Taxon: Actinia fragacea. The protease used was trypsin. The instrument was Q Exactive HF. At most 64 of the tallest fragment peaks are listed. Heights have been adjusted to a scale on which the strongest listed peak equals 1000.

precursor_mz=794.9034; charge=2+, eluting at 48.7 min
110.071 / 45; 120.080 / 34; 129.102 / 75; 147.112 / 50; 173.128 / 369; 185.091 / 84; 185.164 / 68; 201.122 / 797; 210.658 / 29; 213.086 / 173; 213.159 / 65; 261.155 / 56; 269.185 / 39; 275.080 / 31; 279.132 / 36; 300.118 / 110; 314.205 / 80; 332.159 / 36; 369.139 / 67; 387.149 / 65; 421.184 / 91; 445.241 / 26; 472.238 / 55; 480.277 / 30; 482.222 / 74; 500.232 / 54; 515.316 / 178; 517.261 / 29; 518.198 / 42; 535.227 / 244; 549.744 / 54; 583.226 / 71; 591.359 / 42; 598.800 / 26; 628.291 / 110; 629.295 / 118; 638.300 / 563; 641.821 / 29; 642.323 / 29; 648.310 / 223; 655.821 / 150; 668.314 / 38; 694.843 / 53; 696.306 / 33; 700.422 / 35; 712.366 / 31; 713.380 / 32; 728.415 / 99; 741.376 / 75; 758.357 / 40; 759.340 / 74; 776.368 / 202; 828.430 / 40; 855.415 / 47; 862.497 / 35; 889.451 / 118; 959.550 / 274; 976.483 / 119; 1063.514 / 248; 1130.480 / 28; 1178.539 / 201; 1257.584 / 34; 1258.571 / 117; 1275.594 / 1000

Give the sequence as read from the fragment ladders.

Converting the precursor at m/z 794.9034 (2+) to neutral mass gives 1587.792 Da.

y series from the C-terminal end, starting value H2O + H+ (19.018):
y1 147.112: +128.094 = K
y2 261.155: +114.043 = N
y3 421.184: +160.029 = C(+57.02)
y4 535.227: +114.043 = N
y5 648.310: +113.083 = L/I
y6 776.368: +128.058 = Q
y7 889.451: +113.083 = L/I
y8 976.483: +87.032 = S
y9 1063.514: +87.031 = S
y10 1178.539: +115.025 = D
y11 1275.594: +97.055 = P
From the last y ion to the intact peptide (MH+): 313.21 = a gap, not read here

The b series is read from the N-terminus and starts from a proton (1.007):
b2 201.122: +200.115 = a gap consistent with L/I + S, or T + V
b3 314.205: +113.083 = L/I

These singly charged ions give only part of the sequence: <200.115>LPDSSLQLNC[+57.0215]NK. Any L could be I.

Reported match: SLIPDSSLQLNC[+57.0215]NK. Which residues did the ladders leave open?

Gap 200.115 -> SL (200.116)
The whole peptide comes to 1587.793 Da, against 1587.792 measured.

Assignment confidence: near certain, 99%
Peaks accounted for: 129.102 y1-H2O, 147.112 y1, 173.128 a2, 185.091 PD-CO internal, 201.122 b2, 213.086 PD internal, 261.155 y2, 275.080 NC[+57.0215] internal, 300.118 PDS internal, 314.205 b3, 387.149 PDSS internal, 421.184 y3, 500.232 PDSSL internal, 518.198 y4-NH3, 535.227 y4, 628.291 PDSSLQ internal, 629.295 y11-H2O++, 638.300 y11++, 648.310 y5, 694.843 y12++, 759.340 y6-NH3, 776.368 y6, 889.451 y7, 976.483 y8, 1063.514 y9, 1178.539 y10, 1257.584 y11-H2O, 1258.571 y11-NH3, 1275.594 y11
Probably co-isolated: VILHQHPPC[+57.0215]NNIPSFLPASLK/3 at m/z 794.76, with 213.159 b2, 515.316 y5, 591.359 b5, 728.415 b6, 862.497 y8, 959.550 y9